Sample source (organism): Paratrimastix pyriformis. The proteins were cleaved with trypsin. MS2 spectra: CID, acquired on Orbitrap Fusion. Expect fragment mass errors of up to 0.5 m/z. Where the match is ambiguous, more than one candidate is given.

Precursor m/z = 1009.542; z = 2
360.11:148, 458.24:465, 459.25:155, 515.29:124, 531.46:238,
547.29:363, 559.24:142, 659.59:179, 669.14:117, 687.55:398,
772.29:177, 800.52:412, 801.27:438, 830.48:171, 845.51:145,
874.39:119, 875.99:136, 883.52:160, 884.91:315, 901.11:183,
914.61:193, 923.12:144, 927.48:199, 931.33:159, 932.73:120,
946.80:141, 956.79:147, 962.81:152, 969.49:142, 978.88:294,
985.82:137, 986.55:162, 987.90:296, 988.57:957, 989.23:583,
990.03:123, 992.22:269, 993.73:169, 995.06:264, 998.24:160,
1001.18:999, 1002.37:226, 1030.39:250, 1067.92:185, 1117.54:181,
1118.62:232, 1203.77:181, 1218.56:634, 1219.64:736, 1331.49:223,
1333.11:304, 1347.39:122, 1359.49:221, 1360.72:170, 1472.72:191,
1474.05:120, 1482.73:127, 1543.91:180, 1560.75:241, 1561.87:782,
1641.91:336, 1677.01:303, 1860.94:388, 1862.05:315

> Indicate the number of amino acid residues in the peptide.
A total of 17 residues.

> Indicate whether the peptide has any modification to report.
Yes. Modification list: a TMT 6/10/11-plex tag on the N-terminus.

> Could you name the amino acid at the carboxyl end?
That is arginine (R).

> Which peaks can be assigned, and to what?
360.11,y3
458.24,b2
531.46,a3
559.24,b3
659.59,y6 or a4
669.14,b4-H2O
687.55,b4
800.52,b5
874.39,y8
883.52,b6-H2O
931.33,y9
988.57,y10
1030.39,b7
1117.54,y11
1218.56,y12
1331.49,y13
1359.49,b11
1472.72,b12
1560.75,y15
1641.91,b14-NH3

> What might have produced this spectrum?
(+229.16)-LDTQITEGGTNLSVGQR, near certain